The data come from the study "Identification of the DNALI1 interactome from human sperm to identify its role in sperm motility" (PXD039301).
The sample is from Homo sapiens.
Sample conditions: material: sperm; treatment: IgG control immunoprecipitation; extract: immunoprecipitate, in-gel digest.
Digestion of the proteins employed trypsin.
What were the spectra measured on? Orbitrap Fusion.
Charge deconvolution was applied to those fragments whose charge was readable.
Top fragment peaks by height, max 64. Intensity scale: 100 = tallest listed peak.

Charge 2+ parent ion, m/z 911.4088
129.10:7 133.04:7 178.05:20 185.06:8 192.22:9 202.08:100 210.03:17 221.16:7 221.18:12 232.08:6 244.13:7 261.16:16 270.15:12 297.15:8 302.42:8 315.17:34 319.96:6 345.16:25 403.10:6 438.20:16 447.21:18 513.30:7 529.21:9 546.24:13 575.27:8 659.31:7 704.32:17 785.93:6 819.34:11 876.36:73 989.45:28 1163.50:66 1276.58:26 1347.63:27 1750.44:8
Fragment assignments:
  261.16 y2
  447.21 y4
  575.27 y5
  704.32 y6
  819.34 y7
  876.36 y8
  989.45 y9
  1163.50 y10
  1276.58 y11
  1347.63 y12
  202.08 b2
  315.17 b3
  546.24 b5
  659.31 b6
  129.10 y1-H2O
  244.13 y2-NH3
  185.06 b2-NH3
  297.15 b3-H2O
  529.21 b5-NH3
  345.16 int(LC[Carbamidomethyl]A)
  133.04 imm(C(cam))
Leading candidate: SNLC[Carbamidomethyl]ALC[Propionamide]IGDEQGENK, probability 90%
Chemical formula: C72H120N22O29S2 | Calculated mass: 1820.8033 Da | Precursor error: -0.1 ppm | Cleavages seen: 12 of 15 | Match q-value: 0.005 | Species: Homo sapiens | Neutral mass: 1820.803 Da | Residues whose order the peaks leave open: S1-N2, G13-E14, N15-K16